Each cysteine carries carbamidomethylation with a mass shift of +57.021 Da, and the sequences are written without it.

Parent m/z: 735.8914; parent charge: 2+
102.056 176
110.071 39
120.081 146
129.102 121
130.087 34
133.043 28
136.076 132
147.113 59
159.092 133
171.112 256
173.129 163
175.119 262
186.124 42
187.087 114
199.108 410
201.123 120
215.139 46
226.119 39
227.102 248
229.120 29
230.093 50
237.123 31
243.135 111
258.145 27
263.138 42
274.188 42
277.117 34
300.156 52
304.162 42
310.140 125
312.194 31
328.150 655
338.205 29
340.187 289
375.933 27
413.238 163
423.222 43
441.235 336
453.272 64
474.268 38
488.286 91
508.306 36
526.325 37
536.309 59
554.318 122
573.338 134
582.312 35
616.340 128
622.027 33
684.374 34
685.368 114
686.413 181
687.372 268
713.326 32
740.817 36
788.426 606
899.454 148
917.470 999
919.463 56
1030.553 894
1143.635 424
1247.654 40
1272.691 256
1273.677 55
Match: TPELLETAQALER
Match probability: 0.99
Modifications: none; Molecular formula: C63H107N17O23; Error: -2.9 ppm; From protein: eEF1A lysine and N-terminal methyltransferase (METTL13, Q8N6R0); Precursor neutral mass: 1469.768 Da; Residues whose order the peaks leave open: A10-L11
Fragment annotation:
102.056 176 E immonium
110.071 39 ?
120.081 146 ?
129.102 121 ?
130.087 34 ?
133.043 28 ?
136.076 132 ?
147.113 59 ?
159.092 133 ?
171.112 256 a2+
173.129 163 ?
175.119 262 y1+
186.124 42 ?
187.087 114 ?
199.108 410 b2+
201.123 120 ?
215.139 46 internal EL-CO
226.119 39 ?
227.102 248 internal PE
229.120 29 ?
230.093 50 ?
237.123 31 ?
243.135 111 internal EL
258.145 27 ?
263.138 42 ?
274.188 42 ?
277.117 34 ?
300.156 52 a3+
304.162 42 y2+
310.140 125 b3-H2O+
312.194 31 ?
328.150 655 b3+
338.205 29 ?
340.187 289 internal PEL
375.933 27 ?
413.238 163 a4+
423.222 43 b4-H2O+
441.235 336 b4+
453.272 64 internal PELL
474.268 38 ?
488.286 91 y4+
508.306 36 ?
526.325 37 a5+
536.309 59 b5-H2O+
554.318 122 b5+
573.338 134 ?
582.312 35 internal PELLE
616.340 128 y5+
622.027 33 ?
684.374 34 ?
685.368 114 y12++
686.413 181 ?
687.372 268 y6+
713.326 32 ?
740.817 36 ?
788.426 606 y7+
899.454 148 y8-H2O+
917.470 999 y8+
919.463 56 ?
1030.553 894 y9+
1143.635 424 y10+
1247.654 40 ?
1272.691 256 ?
1273.677 55 ?

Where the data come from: Organism: Homo sapiens. Experimental condition: run type: fraction series; strain: Hep3B; material: cells; health: hepatocellular carcinoma; method: Q Exactive, data-dependent LC-MS/MS; fraction: fraction 1. MS2 fragmentation method: HCD.